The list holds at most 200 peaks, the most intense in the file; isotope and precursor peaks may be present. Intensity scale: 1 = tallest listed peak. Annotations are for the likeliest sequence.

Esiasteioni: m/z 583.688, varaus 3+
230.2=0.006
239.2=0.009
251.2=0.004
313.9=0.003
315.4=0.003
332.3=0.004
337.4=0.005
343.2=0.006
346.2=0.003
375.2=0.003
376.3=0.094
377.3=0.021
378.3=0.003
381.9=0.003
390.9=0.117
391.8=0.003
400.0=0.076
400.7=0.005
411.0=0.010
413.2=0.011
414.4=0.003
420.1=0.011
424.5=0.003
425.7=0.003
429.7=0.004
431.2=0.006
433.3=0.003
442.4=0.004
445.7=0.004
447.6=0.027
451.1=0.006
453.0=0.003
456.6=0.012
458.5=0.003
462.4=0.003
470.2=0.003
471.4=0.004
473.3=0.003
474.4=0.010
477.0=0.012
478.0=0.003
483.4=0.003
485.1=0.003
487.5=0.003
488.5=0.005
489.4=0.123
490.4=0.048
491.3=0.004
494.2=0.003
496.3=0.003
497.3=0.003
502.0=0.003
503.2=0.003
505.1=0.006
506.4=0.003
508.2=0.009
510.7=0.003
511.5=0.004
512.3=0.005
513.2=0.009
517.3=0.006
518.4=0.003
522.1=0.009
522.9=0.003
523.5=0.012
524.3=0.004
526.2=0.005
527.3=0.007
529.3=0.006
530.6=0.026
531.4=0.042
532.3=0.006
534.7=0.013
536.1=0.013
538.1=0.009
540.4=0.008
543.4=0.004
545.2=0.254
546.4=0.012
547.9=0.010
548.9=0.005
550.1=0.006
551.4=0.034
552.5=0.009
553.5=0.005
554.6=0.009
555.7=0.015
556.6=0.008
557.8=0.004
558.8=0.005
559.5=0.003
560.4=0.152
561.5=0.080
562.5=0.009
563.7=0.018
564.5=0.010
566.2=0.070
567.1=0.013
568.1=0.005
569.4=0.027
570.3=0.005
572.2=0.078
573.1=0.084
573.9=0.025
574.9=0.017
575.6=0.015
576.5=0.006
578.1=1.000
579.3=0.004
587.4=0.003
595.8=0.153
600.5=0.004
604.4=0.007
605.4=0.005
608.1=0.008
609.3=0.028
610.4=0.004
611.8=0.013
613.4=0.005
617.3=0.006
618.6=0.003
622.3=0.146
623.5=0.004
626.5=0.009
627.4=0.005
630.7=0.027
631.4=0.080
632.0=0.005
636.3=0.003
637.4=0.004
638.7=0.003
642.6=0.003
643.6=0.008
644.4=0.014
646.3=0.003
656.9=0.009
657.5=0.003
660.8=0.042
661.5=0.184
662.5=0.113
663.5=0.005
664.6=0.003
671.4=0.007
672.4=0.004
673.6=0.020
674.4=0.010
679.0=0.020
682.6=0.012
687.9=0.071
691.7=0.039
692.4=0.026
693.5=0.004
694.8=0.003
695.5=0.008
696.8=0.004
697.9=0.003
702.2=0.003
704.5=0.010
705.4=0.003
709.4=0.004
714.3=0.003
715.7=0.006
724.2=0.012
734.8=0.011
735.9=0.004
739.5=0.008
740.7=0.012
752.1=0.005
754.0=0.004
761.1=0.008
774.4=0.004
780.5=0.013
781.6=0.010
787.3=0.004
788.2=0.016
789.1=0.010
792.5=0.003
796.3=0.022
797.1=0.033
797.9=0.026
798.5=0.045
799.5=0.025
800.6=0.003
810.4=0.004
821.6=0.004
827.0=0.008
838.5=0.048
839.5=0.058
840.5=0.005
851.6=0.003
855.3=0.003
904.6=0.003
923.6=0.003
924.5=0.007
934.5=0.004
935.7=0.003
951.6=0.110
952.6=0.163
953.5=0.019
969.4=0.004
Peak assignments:
- 376.3: y1 +K[+229.1629]
- 489.4: y2 +L
- 560.4: y3 +A
- 661.5: y4 +T
- 798.5: y5 +H
- 400.0: y5++
- 838.5: b5
- 951.6: b6 +L
- 545.2: b7++ +H
- 595.8: b8++ +T
- 390.9: y5-H2O++
- 578.1: precursor-H2O+++
- 377.3: y1 M+1
- 799.5: y5 M+1
Matches:
1. [+229.1629]-IFNSFLHTALK[+229.1629], probability 0.99
PTMs: a TMT 6/10/11-plex tag on the N-terminus and a TMT 6/10/11-plex tag on K11; Chemical formula: C78[13C]8H135N17[15N]2O19; Share of listed intensity explained: 50%; Bond coverage: 6 of 10; Order not shown by the fragments: I1-F5

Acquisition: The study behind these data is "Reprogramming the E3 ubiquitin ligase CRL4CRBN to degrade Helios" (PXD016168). This sample is of Homo sapiens origin. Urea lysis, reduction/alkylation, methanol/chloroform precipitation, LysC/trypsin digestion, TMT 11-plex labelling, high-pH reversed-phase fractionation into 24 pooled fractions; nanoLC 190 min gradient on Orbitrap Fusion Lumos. Sample details: run type: fraction series; strain: Jurkat; material: cells; health: T-cell acute lymphoblastic leukemia cell line; time: 4 hours; tmt channels: vehicle (DMSO) x3, ALV1 1 µM, ALV2 1 µM; fraction: 8. Proteins were digested with trypsin. Peptides were fragmented with CID and the spectra were recorded on Orbitrap Fusion Lumos. Fragment m/z values are accurate only to about 0.5.